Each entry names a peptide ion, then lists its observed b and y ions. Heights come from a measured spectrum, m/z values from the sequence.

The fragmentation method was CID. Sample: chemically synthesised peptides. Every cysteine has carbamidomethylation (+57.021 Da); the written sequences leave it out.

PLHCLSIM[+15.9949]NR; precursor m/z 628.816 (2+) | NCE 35
{175.119, 0.001} = y_1
{211.144, 0.012} = b_2
{289.162, 0.017} = y_2
{311.163, 0.005} = b_5^2+
{318.660, 0.002} = y_5^2+
{348.203, 0.115} = b_3
{375.202, 0.007} = y_6^2+
{411.221, 0.021} = b_7^2+
{436.197, 0.069} = y_3
{455.218, 0.058} = y_7^2+
{508.234, 0.073} = b_4
{523.747, 1.000} = y_8^2+
{549.281, 0.080} = y_4
{580.289, 0.092} = y_9^2+
{621.318, 0.119} = b_5
{636.313, 0.115} = y_5
{708.350, 0.041} = b_6
{749.397, 0.169} = y_6
{821.434, 0.035} = b_7
{909.428, 0.390} = y_7
{968.469, 0.025} = b_8
{1046.487, 0.086} = y_8
{1082.512, 0.031} = b_9
{1159.571, 0.005} = y_9

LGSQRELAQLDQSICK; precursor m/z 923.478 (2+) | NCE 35
{307.143, 0.145} = y_2
{386.203, 0.034} = b_4
{420.228, 0.046} = y_3
{428.238, 0.013} = b_8^2+
{492.267, 0.032} = b_9^2+
{496.247, 0.002} = y_8^2+
{507.260, 0.101} = y_4
{542.305, 0.049} = b_5
{588.308, 0.009} = y_10^2+
{606.323, 0.029} = b_11^2+
{635.318, 0.273} = y_5
{652.829, 0.012} = y_11^2+
{670.352, 0.039} = b_12^2+
{671.347, 0.071} = b_6
{713.868, 0.055} = b_13^2+
{730.880, 0.022} = y_12^2+
{750.345, 0.187} = y_6
{770.410, 0.020} = b_14^2+
{784.431, 0.187} = b_7
{838.425, 0.122} = y_14^2+
{850.425, 0.101} = b_15^2+
{855.468, 0.199} = b_8
{863.429, 0.163} = y_7
{866.936, 0.066} = y_15^2+
{983.527, 0.231} = b_9
{991.488, 0.070} = y_8
{1062.525, 0.150} = y_9
{1096.611, 0.253} = b_10
{1175.609, 0.065} = y_10
{1211.638, 1.000} = b_11
{1304.651, 0.043} = y_11
{1339.696, 0.136} = b_12
{1426.729, 0.086} = b_13
{1460.753, 0.007} = y_12
{1539.812, 0.313} = b_14
{1588.811, 0.003} = y_13
{1699.843, 0.024} = b_15

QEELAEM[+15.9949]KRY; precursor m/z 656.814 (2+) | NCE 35
{258.108, 0.123} = b_2
{338.182, 0.408} = y_2
{387.151, 0.241} = b_3
{407.200, 0.104} = y_6^2+
{463.742, 0.427} = y_7^2+
{466.277, 0.264} = y_3
{500.235, 0.072} = b_4
{528.263, 0.495} = y_8^2+
{571.272, 0.064} = b_5
{592.784, 0.156} = y_9^2+
{613.313, 0.624} = y_4
{700.315, 0.076} = b_6
{742.355, 0.702} = y_5
{813.392, 1.000} = y_6
{847.350, 0.026} = b_7
{926.476, 0.520} = y_7
{975.445, 0.058} = b_8
{1055.519, 0.470} = y_8
{1131.546, 0.005} = b_9
{1184.562, 0.013} = y_9

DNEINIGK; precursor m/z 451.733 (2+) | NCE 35
{147.113, 0.042} = y_1
{204.134, 0.464} = y_2
{216.134, 0.003} = y_4^2+
{230.077, 0.515} = b_2
{317.218, 0.229} = y_3
{337.198, 0.014} = y_6^2+
{359.120, 0.515} = b_3
{394.219, 0.081} = y_7^2+
{431.261, 1.000} = y_4
{472.204, 0.192} = b_4
{544.345, 0.912} = y_5
{586.247, 0.085} = b_5
{673.388, 0.961} = y_6
{699.331, 0.266} = b_6
{756.352, 0.042} = b_7
{787.431, 0.004} = y_7

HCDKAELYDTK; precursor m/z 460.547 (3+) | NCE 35
{147.113, 0.007} = y_1
{182.097, 0.001} = y_3^2+
{207.066, 0.001} = b_3^2+
{248.160, 0.220} = y_2
{271.113, 0.001} = b_4^2+
{298.097, 0.025} = b_2
{306.632, 0.009} = b_5^2+
{320.171, 0.001} = y_5^2+
{363.187, 0.005} = y_3
{371.153, 0.009} = b_6^2+
{413.124, 0.015} = b_3
{420.211, 0.004} = y_7^2+
{427.695, 0.027} = b_7^2+
{484.258, 0.003} = y_8^2+
{509.227, 0.011} = b_8^2+
{526.251, 0.017} = y_4
{541.219, 0.018} = b_4
{541.772, 0.018} = y_9^2+
{566.740, 1.000} = b_9^2+
{612.256, 0.004} = b_5
{617.264, 0.011} = b_10^2+
{621.787, 0.050} = y_10^2+
{639.335, 0.021} = y_5
{741.298, 0.007} = b_6
{768.377, 0.008} = y_6
{839.415, 0.004} = y_7
{854.383, 0.002} = b_7
{967.509, 0.001} = y_8
{1017.446, 0.001} = b_8
{1132.473, 0.001} = b_9

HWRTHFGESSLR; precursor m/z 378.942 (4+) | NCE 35
{144.605, 0.006} = y_2^2+
{175.119, 0.164} = y_1
{188.121, 0.051} = y_3^2+
{194.436, 0.001} = b_4^3+
{231.637, 0.070} = y_4^2+
{240.627, 0.021} = b_3^2+
{288.203, 0.341} = y_2
{289.145, 0.119} = b_6^3+
{291.151, 0.001} = b_4^2+
{296.158, 0.012} = y_5^2+
{308.153, 0.256} = b_7^3+
{324.146, 0.022} = b_2
{324.669, 0.008} = y_6^2+
{351.167, 1.000} = b_8^3+
{359.680, 0.675} = b_5^2+
{375.235, 0.118} = y_3
{380.177, 0.005} = b_9^3+
{397.207, 0.064} = y_10^3+
{398.203, 0.058} = y_7^2+
{409.188, 0.019} = b_10^3+
{433.214, 0.114} = b_6^2+
{446.883, 0.066} = b_11^3+
{459.234, 0.029} = y_11^3+
{461.725, 0.085} = b_7^2+
{462.267, 0.465} = y_4
{466.733, 0.021} = y_8^2+
{517.257, 0.039} = y_9^2+
{526.246, 0.493} = b_8^2+
{569.763, 0.079} = b_9^2+
{581.294, 0.012} = b_4
{591.310, 0.034} = y_5
{595.307, 0.020} = y_10^2+
{613.279, 0.030} = b_10^2+
{648.331, 0.023} = y_6
{718.353, 0.006} = b_5
{865.422, 0.002} = b_6
{922.443, 0.001} = b_7

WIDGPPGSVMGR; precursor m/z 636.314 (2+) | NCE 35
{232.140, 0.023} = y_2
{300.171, 0.139} = b_2
{352.181, 0.012} = y_7^2+
{363.181, 0.051} = y_3
{400.708, 0.098} = y_8^2+
{415.198, 0.070} = b_3
{429.219, 0.012} = y_9^2+
{462.249, 0.042} = y_4
{472.219, 0.088} = b_4
{543.274, 0.119} = y_11^2+
{549.281, 0.032} = y_5
{569.272, 0.032} = b_5
{606.303, 0.045} = y_6
{666.325, 0.017} = b_6
{703.356, 0.100} = y_7
{723.346, 0.021} = b_7
{800.408, 0.314} = y_8
{810.378, 0.016} = b_8
{857.430, 0.281} = y_9
{909.446, 0.031} = b_9
{972.457, 1.000} = y_10
{1040.487, 0.023} = b_10
{1085.541, 0.026} = y_11
{1097.508, 0.019} = b_11

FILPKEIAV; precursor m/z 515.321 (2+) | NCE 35
{189.123, 0.037} = y_2
{261.160, 0.598} = b_2
{300.199, 0.001} = b_5^2+
{302.207, 0.005} = y_3
{364.721, 0.001} = b_6^2+
{374.244, 0.363} = b_3
{385.245, 0.183} = y_7^2+
{421.263, 0.007} = b_7^2+
{431.250, 0.002} = y_4
{456.781, 0.185} = b_8^2+
{471.297, 0.009} = b_4
{559.345, 0.015} = y_5
{599.392, 0.002} = b_5
{656.398, 1.000} = y_6
{728.434, 0.014} = b_6
{769.482, 0.899} = y_7
{841.518, 0.115} = b_7
{882.566, 0.008} = y_8
{912.555, 0.228} = b_8

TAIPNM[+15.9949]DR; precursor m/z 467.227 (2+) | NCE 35
{173.092, 0.116} = b_2
{175.119, 0.011} = y_1
{276.116, 0.004} = y_4^2+
{286.176, 0.229} = b_3
{290.146, 0.027} = y_2
{324.642, 0.165} = y_5^2+
{381.184, 0.330} = y_6^2+
{416.703, 0.005} = y_7^2+
{437.181, 0.007} = y_3
{497.272, 0.003} = b_5
{551.224, 0.263} = y_4
{644.307, 0.051} = b_6
{648.277, 1.000} = y_5
{759.334, 0.004} = b_7
{761.361, 0.076} = y_6
{832.398, 0.001} = y_7